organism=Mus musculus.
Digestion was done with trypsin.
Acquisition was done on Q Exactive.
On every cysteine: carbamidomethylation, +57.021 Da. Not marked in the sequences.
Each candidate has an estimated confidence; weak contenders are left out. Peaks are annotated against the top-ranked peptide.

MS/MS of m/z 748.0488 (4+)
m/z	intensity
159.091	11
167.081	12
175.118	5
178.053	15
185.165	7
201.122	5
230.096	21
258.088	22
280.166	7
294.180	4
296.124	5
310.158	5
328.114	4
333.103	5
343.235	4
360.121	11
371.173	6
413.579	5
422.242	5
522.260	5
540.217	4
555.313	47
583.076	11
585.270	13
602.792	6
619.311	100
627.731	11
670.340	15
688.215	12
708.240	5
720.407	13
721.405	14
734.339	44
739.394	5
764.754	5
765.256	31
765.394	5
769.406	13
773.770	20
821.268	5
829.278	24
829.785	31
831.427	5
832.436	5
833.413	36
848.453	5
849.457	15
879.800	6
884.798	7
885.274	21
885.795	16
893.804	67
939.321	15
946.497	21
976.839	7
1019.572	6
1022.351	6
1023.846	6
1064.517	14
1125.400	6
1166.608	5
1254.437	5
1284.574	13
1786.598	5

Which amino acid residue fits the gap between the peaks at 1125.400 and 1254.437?
The gap amounts to 129.037; the matching residue is glutamate (E) at residue mass 129.043.

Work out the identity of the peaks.
522.260 is y4; 619.311 is y5; 310.158 is y5++; 734.339 is y6; 833.413 is y7; 946.497 is y8; 688.215 is b5; 939.321 is b8; 1125.400 is b9; 1254.437 is b10; 627.731 is b10++; 765.256 is b12++; 829.278 is b13++; 1786.598 is b14; 893.804 is b14++; 1022.351 is b16++; 343.235 is y3-CH4SO; 555.313 is y5-CH4SO; 670.340 is y6-CH4SO; 769.406 is y7-CH4SO; 884.798 is b14-H2O++; 885.274 is b14-NH3++; 230.096 is int(PC-CO); 258.088 is int(PC); 328.114 is int(DPD); 360.121 is int(PDM[Oxidation]); 371.173 is int(PCL); 585.270 is int(PCLVD); 159.091 is immonium W; 829.785 is b13++ isotope

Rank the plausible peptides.
CTCHEGGHWECDQEPCLVDPDM[Oxidation]IK (confidence 0.99)

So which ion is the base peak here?
Identity of m/z 619.311: y5 - the last 5 residues (PDMIK), charge 1+.

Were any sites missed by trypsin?
There are none.

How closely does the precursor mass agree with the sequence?
The error is +1.9 ppm relative to the theoretical m/z of 748.0474.